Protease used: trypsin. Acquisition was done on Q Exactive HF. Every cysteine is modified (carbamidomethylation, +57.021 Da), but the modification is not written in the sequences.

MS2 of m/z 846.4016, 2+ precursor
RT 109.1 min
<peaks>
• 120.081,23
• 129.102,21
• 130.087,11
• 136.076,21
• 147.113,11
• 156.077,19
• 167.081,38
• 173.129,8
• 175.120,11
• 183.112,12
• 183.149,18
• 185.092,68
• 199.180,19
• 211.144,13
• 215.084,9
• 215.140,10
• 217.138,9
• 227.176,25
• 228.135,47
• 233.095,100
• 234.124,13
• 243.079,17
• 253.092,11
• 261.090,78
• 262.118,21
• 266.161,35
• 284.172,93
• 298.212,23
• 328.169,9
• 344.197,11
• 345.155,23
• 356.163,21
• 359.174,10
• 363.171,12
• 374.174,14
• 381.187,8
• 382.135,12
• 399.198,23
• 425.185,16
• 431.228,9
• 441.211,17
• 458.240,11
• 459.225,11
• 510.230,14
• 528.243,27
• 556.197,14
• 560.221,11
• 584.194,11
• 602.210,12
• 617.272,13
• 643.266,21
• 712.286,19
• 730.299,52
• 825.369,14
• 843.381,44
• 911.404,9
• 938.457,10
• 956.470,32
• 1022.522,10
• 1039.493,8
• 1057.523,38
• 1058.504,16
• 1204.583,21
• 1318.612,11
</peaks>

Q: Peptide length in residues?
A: The peptide has 14 residues.

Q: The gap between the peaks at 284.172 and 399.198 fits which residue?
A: Subtraction gives 115.026, which matches the residue mass of aspartate (D) (115.027).

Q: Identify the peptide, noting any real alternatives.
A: EMLNFTLLSDEDHK (very strong)

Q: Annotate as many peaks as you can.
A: 147.113 = y1 | 284.172 = y2 | 399.198 = y3 | 528.243 = y4 | 643.266 = y5 | 730.299 = y6 | 843.381 = y7 | 956.470 = y8 | 1057.523 = y9 | 1204.583 = y10 | 261.090 = b2 | 374.174 = b3 | 129.102 = y1-H2O | 130.087 = y1-NH3 | 266.161 = y2-H2O | 381.187 = y3-H2O | 510.230 = y4-H2O | 712.286 = y6-H2O | 825.369 = y7-H2O | 938.457 = y8-H2O | 243.079 = b2-H2O | 356.163 = b3-H2O | 617.272 = b5-H2O | 233.095 = a2 | 199.180 = internal LL-CO | 215.140 = internal TL | 227.176 = internal LL | 228.135 = internal LN | 234.124 = internal NF-CO | 253.092 = internal DH | 262.118 = internal NF | 359.174 = internal MLN | 382.135 = internal EDH | 120.081 = immonium F